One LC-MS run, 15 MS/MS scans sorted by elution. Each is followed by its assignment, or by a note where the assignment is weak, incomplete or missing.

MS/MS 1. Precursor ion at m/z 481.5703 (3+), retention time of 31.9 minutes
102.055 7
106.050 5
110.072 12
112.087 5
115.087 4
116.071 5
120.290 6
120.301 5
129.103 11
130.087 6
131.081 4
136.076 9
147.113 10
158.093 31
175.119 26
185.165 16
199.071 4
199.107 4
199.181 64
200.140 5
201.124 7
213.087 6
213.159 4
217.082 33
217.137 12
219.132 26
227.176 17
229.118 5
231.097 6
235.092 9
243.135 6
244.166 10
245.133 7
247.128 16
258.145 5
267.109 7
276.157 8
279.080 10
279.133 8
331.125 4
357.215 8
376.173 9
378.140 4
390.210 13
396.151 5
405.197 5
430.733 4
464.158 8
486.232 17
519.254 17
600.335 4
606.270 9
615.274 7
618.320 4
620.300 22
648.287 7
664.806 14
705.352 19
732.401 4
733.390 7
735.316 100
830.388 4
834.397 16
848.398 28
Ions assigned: y1 +R 175.119, y3 +QS 390.210, y4 +E 519.254, y5 +V 618.320, y6 +S 705.352, y7 +E 834.397, y8^2+ +H 486.232, y10^2+ +EE 615.274, y11^2+ +V 664.806, b2 +IV 213.159, y1-17 158.093, y10-18^2+ 606.270, a2 185.165, internal EEH-18 378.140, internal EEH 396.151, imm(E) 102.055, imm(H) 110.072, imm(R-17) 112.087
Candidate: IVEEHESVEQSR with an M+1 precursor
Assignment confidence: 0.99
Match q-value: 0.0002; Protein match: Ubiquitin carboxyl-terminal hydrolase 32 (USP6, A0A8V1AGD6)

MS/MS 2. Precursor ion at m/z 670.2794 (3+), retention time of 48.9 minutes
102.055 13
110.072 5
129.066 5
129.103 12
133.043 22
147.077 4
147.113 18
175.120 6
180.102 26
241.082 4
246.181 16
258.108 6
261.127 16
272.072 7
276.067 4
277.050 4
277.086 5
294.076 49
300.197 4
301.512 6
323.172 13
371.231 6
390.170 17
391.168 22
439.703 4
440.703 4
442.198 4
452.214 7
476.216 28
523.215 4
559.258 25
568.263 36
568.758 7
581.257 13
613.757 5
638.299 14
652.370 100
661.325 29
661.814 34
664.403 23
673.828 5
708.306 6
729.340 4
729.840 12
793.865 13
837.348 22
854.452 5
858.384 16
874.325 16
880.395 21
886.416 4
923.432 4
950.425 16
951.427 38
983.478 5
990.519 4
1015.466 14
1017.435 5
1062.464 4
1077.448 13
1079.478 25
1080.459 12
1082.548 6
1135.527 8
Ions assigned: y2 +C[Carbamidomethyl]D 294.076, y7 874.325, b6^2+ 391.168, b7 +V 880.395, b7^2+ 440.703, b8 +A 951.427, b8^2+ 476.216, b10 +PS 1135.527, b10^2+ 568.263, b13^2+ +PPQ 729.340, b14^2+ +E 793.865, b15^2+ +E 858.384, y2-18 276.067, b10-18^2+ 559.258, a8 923.432, internal PPQ 323.172, internal PPQE 452.214, internal PPQEE 581.257, imm(E) 102.055, imm(H) 110.072, imm(C(cam)) 133.043
Candidate: RDNEEHVAPSPPQEEC[Carbamidomethyl]D
Assignment confidence: 0.90
Precursor error: -3.2 ppm; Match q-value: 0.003

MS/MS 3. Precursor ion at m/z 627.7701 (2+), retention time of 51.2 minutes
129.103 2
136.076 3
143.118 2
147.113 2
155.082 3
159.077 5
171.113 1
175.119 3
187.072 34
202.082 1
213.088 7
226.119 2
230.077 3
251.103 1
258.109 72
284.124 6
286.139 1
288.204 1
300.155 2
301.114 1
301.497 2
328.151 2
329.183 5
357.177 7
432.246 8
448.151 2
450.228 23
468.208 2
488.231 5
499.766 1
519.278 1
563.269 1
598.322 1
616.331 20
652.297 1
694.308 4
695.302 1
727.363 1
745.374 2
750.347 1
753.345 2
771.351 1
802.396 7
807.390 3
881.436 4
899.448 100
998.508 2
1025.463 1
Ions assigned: y1 +K 147.113, y5 563.269, y6 +M 694.308, y7 +I 807.390, y9 +AM[Oxidation] 1025.463, b2 +[Carbamidomethyl]-GD 230.077, b3 +A 301.114, b4 +M[Oxidation] 448.151, y1-18 129.103, a2 202.082
Candidate: [Carbamidomethyl]-GDAM[Oxidation]IMEETGK
Assignment confidence: 0.35
Alternative assignments: GD[Carbamidomethyl]AM[Oxidation]IMEETGK - 0.05
The peaks do not settle the modification site.

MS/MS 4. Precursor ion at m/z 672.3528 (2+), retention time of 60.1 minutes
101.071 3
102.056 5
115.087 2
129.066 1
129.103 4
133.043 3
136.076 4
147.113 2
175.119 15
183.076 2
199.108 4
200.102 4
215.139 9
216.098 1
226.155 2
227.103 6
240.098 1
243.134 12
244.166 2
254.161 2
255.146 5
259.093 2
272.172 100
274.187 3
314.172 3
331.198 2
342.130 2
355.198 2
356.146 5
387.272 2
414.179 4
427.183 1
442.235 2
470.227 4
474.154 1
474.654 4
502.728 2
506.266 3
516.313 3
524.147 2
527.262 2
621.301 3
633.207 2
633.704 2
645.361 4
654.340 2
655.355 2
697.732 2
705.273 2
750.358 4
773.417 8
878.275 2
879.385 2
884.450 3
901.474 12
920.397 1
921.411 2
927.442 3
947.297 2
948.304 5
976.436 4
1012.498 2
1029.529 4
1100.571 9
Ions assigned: y1 +R 175.119, y2 +V 274.187, y3 +I 387.272, y4 +E 516.313, y5 +E 645.361, y6 +Q 773.417, y7 +Q 901.474, y8 +Q 1029.529, y9 +A 1100.571, b2 +LE 243.134, b3 +A 314.172, b4 +Q 442.235, y7-17 884.450, y8-17 1012.498, y8-18^2+ 506.266, a2 215.139, imm(Q) 101.071, imm(E) 102.056
Candidate: LEAQQQEEIVR with an M+1 precursor
Assignment confidence: 0.99
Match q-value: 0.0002

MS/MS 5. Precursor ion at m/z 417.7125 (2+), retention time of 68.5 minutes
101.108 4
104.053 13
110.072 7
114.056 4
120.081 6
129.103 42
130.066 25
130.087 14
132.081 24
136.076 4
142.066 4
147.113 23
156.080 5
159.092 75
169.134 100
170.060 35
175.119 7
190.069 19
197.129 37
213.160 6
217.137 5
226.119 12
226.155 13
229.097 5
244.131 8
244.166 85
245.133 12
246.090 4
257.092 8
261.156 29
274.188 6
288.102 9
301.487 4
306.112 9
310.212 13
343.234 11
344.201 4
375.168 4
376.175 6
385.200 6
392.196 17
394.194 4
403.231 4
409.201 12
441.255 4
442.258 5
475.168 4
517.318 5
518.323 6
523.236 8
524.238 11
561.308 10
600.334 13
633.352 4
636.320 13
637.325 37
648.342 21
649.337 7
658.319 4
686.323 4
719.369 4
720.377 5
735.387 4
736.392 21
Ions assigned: y1 +K 147.113, y2 +P 244.166, y3 +V 343.234, y5 +SM 561.308, y6 +S 648.342, y1-18 129.103, y1-17 130.087, y2-18 226.155, parent-17^2+ 409.201, internal SSM-18 288.102, internal SSM 306.112, imm(K) 101.108, imm(M) 104.053, imm(W) 159.092
Candidate: WSSMVPK
Assignment confidence: 0.98
Precursor error: -0.1 ppm; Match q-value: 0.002; Protein match: Dual E2 ubiquitin-conjugating enzyme/E3 ubiquitin-protein ligase BIRC6 (BIRC6, A0A8V0XP61)

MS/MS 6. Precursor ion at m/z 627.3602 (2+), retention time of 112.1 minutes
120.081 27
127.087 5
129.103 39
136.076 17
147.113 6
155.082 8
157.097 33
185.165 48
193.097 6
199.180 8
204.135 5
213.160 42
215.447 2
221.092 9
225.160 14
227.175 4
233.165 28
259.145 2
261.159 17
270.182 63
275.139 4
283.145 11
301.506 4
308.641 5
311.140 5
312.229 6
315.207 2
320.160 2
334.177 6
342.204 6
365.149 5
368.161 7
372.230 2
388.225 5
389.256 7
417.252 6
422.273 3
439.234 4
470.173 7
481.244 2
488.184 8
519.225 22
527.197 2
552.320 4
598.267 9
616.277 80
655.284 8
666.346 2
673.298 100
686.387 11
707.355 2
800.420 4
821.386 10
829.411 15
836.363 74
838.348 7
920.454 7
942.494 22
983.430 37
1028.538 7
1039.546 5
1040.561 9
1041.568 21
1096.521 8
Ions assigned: y1 +K 147.113, y3 +FK 422.273, y5 +DE 666.346, y6 +Y 829.411, y7 +L 942.494, y8 +V 1041.568, b2 +VL 213.160, b3 +V 312.229, y1-18 129.103, a2 185.165, imm(F) 120.081, imm(Y) 136.076
Candidate: VLVLYDEFKK
Assignment confidence: 0.99
Precursor error: -0.7 ppm; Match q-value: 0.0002

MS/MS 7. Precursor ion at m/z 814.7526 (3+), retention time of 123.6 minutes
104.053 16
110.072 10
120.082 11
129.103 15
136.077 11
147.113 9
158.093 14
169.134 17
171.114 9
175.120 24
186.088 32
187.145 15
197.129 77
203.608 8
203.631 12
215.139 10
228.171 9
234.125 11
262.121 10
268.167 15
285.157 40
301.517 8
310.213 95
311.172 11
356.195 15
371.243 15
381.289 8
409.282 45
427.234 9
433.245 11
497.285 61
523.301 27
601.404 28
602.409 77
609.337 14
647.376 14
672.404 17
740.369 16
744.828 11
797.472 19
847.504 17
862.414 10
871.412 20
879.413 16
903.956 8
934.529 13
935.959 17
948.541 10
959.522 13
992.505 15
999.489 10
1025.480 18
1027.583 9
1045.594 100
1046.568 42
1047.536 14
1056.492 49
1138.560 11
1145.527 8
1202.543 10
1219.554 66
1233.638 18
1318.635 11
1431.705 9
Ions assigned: y1 +K 147.113, y4 +NTA 433.245, y6 +TI 647.376, y9 +TSL 948.541, y10 +P 1045.594, y10^2+ 523.301, b2 +NA 186.088, b3 +V 285.157, b4 +A 356.195, b5 +A 427.234, y1-18 129.103, y10-18 1027.583, b7-18 609.337, a2 158.093, imm(M) 104.053
Candidate: NAVAATVQNGPGGAGMPTSLTINTAK with an M+1 precursor
Assignment confidence: 0.50
Alternative assignments: NAVAATVQN[Deamidated]GPGGAGMPTSLTINTAK - 0.40
A deamidated peptide is hard to tell from a heavier isotope of the unmodified one.
Protein match: THO complex subunit 2 (THOC2, A0A8V0YJR6)

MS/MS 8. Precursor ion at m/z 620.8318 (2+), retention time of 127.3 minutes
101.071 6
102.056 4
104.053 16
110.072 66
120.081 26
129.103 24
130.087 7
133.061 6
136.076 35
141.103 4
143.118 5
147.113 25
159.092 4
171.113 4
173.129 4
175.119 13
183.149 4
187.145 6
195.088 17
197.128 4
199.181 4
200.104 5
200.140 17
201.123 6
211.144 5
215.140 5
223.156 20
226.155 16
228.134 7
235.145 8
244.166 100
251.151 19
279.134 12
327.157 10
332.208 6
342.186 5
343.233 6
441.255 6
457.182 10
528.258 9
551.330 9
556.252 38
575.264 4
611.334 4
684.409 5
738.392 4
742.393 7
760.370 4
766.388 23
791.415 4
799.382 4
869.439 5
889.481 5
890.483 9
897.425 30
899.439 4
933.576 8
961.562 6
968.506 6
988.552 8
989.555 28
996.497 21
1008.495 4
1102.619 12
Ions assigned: y1 +K 147.113, y2 +P 244.166, y3 +V 343.233, y6 +PIM 684.409, b2 +HG 195.088, b4 +FD 457.182, b5 +V 556.252, b6^2+ +P 327.157, b7 +I 766.388, b8 +M 897.425, b9 +V 996.497, y1-18 129.103, y1-17 130.087, y2-18 226.155, a5 528.258, a7 738.392, a8 869.439, a9 968.506, internal PI-28 183.149, internal VP 197.128, internal PI 211.144, internal PIM 342.186, internal VPIM 441.255, imm(M) 104.053, imm(H) 110.072, imm(F) 120.081
Candidate: HGFDVPIMVPK with an M+1 precursor
Assignment confidence: 0.99
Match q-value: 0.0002

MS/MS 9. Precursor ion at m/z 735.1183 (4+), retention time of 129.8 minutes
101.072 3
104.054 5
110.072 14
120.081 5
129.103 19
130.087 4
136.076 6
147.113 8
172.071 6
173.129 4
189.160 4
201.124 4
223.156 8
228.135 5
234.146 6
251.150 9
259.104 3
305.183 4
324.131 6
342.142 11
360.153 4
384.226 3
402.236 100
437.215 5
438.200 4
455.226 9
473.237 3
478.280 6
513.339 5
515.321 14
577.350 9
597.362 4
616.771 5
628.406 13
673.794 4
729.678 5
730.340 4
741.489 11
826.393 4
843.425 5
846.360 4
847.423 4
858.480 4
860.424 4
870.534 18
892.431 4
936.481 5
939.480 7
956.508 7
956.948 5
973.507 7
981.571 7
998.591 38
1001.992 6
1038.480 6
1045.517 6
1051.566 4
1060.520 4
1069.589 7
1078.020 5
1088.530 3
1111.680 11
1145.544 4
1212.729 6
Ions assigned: y1 +K 147.113, y8 973.507, y18^2+ 1001.992, y21^2+ +DGN[Deamidated] 1145.544, b2 +HI 251.150, b4 +IN 478.280, b5 +V 577.350, b21^3+ 730.340, y1-18 129.103, y1-17 130.087, b11-18 1088.530, a2 223.156, imm(H) 110.072, imm(F) 120.081, imm(Y) 136.076
Candidate: HIINVADGN[Deamidated]GNTALHYSVSHSNFEIVK
Assignment confidence: 0.70
Alternative assignments: HIINVADGNGN[Deamidated]TALHYSVSHSNFEIVK - 0.05
The peaks do not settle the modification site.

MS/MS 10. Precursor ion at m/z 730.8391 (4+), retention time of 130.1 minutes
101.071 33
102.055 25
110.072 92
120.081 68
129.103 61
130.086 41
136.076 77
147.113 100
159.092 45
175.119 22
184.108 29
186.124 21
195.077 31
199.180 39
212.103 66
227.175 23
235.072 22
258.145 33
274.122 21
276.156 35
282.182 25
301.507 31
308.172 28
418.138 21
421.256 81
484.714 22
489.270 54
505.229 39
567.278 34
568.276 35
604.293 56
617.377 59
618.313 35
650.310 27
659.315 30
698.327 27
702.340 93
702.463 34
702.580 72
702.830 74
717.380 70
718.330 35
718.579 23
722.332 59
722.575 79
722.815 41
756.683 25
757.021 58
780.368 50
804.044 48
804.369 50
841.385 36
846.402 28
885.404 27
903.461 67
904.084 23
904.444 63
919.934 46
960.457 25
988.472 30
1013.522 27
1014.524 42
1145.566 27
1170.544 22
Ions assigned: y1 +K 147.113, y2 +E 276.156, y4 +NV 489.270, y5 +D 604.293, y6 +I 717.380, y7 +W 903.461, y9 +NQ 1145.566, y13^2+ 846.402, y14^2+ +F 919.934, y15^2+ +H 988.472, y15^3+ 659.315, y16^3+ +E 702.340, y17^3+ +Y 756.683, y18^3+ +A 780.368, y19^3+ +A 804.044, b2 +NP 212.103, y1-18 129.103, y1-17 130.086, y2-18 258.145, y8-18 1013.522, b2-17 195.077, a2 184.108, imm(Q) 101.071, imm(E) 102.055, imm(H) 110.072, imm(F) 120.081, imm(Y) 136.076, imm(W) 159.092, y17^3+ isotope 757.021
Candidate: NPGNQAAYEHFETMK[Carbamidomethyl]NQWIDNVEK
Assignment confidence: 0.60
Alternative assignments: NPGNQAAYEHFE[Carbamidomethyl]TMKNQWIDNVEK - 0.05
The peaks do not settle the modification site.

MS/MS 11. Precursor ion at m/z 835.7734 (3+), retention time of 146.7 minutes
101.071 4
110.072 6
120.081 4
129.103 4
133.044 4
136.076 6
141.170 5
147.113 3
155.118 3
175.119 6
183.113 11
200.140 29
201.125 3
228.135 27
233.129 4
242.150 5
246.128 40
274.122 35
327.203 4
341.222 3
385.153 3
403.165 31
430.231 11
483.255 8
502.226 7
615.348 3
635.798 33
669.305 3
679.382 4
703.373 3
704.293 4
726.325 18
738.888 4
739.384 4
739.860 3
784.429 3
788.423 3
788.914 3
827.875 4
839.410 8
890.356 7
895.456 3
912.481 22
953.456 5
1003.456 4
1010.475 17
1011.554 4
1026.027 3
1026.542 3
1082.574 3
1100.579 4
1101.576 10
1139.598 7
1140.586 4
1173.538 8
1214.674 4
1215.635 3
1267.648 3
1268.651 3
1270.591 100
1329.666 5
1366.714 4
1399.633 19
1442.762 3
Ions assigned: y4 430.231, y6 +GK 615.348, y11 1082.574, y19^2+ 1026.027, y21^2+ +VQ 1139.598, b2 +QV 228.135, b3 +V 327.203, b7 784.429, b8 +Q 912.481, b9 +V 1011.554, b8-17 895.456, b12-18^2+ 703.373, b13-18^2+ 738.888, b13-17^2+ 739.384, b14-18^2+ 788.423, b14-17^2+ 788.914, a1 101.071, a2 200.140, internal IQV 341.222, internal PAEGK 483.255, imm(H) 110.072, imm(F) 120.081
Candidate: QVVQDTIQVFQHAVPAEGKPVTN
Assignment confidence: 0.90
Precursor error: -1.6 ppm; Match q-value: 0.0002; Protein match: Bleomycin hydrolase (BLMH, P87362)

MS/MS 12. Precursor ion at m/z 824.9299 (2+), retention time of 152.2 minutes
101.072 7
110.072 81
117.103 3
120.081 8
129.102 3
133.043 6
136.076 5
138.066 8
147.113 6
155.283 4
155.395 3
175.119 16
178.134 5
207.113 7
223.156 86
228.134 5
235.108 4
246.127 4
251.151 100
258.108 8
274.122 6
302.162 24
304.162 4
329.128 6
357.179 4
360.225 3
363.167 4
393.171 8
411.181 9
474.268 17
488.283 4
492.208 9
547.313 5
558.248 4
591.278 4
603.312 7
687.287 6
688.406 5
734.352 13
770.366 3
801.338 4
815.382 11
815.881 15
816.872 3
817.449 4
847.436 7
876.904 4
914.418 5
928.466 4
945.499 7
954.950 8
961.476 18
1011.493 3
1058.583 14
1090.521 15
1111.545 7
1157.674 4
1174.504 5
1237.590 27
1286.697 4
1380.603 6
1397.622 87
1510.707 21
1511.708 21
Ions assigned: y1 +K 147.113, y3 +NV 360.225, y4 +Q 488.283, y6 +SI 688.406, y7 +E 817.449, y8 +Q 945.499, y9 +L 1058.583, y11 +EV 1286.697, b2 +SF 235.108, b3 +Q 363.167, b4 +E 492.208, b5 +V 591.278, b8 +LQE 961.476, y1-18 129.102, y8-17 928.466, a2 207.113, imm(Q) 101.072, imm(F) 120.081
Candidate: SFQEVLQESIQNVK
Assignment confidence: 0.90
Precursor error: -0.9 ppm; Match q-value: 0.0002

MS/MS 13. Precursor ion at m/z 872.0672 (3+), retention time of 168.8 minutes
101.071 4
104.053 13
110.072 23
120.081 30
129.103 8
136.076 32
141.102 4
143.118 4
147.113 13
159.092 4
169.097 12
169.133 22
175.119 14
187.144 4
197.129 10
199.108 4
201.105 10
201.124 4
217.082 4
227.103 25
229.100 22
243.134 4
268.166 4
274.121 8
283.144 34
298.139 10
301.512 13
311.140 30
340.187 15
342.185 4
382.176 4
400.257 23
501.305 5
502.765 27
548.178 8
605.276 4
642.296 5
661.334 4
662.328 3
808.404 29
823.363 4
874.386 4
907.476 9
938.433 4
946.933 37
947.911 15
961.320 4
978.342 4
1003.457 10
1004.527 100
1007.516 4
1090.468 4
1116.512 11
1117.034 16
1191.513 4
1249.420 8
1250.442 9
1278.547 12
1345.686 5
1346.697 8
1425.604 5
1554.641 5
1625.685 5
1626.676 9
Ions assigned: y1 +K 147.113, y4 +PGV 400.257, y5 +T 501.305, y6 +C[Carbamidomethyl] 661.334, y7 +F 808.404, y8 +V 907.476, y9 +P 1004.527, y9^2+ 502.765, y12 +PMI 1345.686, b9 978.342, y1-18 129.103, y17-17^2+ 946.933, b9-17 961.320, b12-17 1250.442, internal PMI 342.185, internal PVFC[Carbamidomethyl]T 605.276, imm(M) 104.053, imm(F) 120.081, y12 isotope 1346.697
Candidate: ATDENTADC[Carbamidomethyl]MASPMIPVFC[Carbamidomethyl]TPGVK with an M+2 precursor
Assignment confidence: 0.85
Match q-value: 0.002; Protein match: Spindle and kinetochore associated complex subunit 3 (SKA3, A0A8V0XP12)

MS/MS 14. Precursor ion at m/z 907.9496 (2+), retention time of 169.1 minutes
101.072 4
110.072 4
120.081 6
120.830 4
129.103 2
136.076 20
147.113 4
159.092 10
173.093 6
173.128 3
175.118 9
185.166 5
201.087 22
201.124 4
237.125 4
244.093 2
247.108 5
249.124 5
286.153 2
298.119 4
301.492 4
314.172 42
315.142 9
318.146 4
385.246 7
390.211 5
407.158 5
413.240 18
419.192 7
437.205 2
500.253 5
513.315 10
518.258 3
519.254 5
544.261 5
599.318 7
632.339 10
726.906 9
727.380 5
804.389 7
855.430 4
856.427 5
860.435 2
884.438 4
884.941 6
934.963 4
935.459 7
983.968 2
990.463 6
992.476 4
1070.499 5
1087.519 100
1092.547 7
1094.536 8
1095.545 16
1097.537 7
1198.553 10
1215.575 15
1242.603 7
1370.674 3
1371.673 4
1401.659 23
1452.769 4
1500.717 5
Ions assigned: y1 +R 175.118, y3 +TN 390.211, y4 +E 519.254, y5 +L 632.339, y7 +GD 804.389, y8 +W 990.463, y9 +P 1087.519, y9^2+ 544.261, y10 +Q 1215.575, y11 +W 1401.659, y12 +V 1500.717, b2 +AE 201.087, b3 +L 314.172, b4 +V 413.240, b5 +W 599.318, b6 +Q 727.380, y9-17 1070.499, y10-17 1198.553, a2 173.093, a4 385.246, internal VW 286.153, imm(Q) 101.072, imm(W) 159.092
Candidate: AELVWQPWGDLETNR with an M+1 precursor
Assignment confidence: 0.99
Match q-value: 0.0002; Protein match: Mitotic deacetylase associated SANT domain protein (ELMSAN1, A0A8V0ZM69)

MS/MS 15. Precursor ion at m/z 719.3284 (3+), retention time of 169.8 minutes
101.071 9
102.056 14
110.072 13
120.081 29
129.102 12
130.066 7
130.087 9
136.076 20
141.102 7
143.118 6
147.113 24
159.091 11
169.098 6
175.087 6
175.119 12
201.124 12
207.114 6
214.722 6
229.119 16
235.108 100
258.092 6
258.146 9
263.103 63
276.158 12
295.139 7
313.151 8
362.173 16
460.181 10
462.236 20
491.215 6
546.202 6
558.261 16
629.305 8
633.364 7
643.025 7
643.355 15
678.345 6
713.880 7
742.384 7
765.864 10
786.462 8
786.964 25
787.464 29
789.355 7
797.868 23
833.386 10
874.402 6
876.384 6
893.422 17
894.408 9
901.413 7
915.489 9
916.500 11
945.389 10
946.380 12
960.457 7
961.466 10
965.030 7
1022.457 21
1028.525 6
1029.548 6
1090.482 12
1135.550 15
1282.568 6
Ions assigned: y1 +K 147.113, y2 +E 276.158, y3 +W 462.236, y6 +NW[Dioxidation]V 893.422, y7 +E 1022.457, y8 +L 1135.550, y9 +M[Oxidation] 1282.568, y12^2+ +PSQ 797.868, y13^2+ +A 833.386, b2 +DF 263.103, b3 +V 362.173, b4 +E 491.215, b8 874.402, y1-18 129.102, y1-17 130.087, y2-18 258.146, y2-17^2+ 130.066, y6-17 876.384, y12-64^2+ 765.864, y12-17^2+ 789.355, a2 235.108, internal AP-28 141.102, internal AP 169.098, internal VE-28 201.124, internal VE 229.119, internal PSQ-18 295.139, internal PSQ 313.151, imm(Q) 101.071, imm(E) 102.056, imm(F) 120.081, imm(W) 159.091
Candidate: DFVEAPSQM[Oxidation]LENW[Dioxidation]VWEK
Assignment confidence: 0.85
Precursor error: +3.0 ppm; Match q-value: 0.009

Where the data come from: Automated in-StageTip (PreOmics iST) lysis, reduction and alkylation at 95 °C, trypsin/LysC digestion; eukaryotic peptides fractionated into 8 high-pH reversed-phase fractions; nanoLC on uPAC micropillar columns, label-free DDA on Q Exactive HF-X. Recorded for this sample: organism: Gallus gallus; fraction: high-pH fraction 7. Proteins were digested with trypsin. Frag. method: HCD.